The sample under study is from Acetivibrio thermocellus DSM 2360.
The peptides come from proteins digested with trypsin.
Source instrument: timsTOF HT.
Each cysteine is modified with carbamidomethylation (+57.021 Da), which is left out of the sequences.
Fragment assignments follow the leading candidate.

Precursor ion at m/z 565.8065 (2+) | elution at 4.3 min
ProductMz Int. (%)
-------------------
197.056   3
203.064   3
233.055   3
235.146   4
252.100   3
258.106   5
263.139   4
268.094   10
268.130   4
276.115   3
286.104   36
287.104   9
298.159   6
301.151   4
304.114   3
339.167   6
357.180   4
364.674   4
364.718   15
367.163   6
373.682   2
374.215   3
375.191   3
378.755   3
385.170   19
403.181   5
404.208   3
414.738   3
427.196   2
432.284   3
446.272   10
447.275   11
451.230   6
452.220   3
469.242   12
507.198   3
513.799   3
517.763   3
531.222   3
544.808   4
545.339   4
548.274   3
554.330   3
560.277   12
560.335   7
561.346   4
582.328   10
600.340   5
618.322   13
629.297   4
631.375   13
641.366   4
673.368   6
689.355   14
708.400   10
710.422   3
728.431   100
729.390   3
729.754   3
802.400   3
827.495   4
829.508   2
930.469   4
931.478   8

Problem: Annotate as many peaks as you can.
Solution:
432.284: y4
560.335: y6
631.375: y7
728.431: y8
364.718: y8(2+)
827.495: y9
203.064: b2
304.114: b3
403.181: b4
710.422: y8-H2O
286.104: b3-H2O
385.170: b4-H2O
276.115: a3
301.151: internal-AGAT
469.242: internal-PAGATA

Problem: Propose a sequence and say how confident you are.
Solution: {"DSTVPAGATAIK": "high"}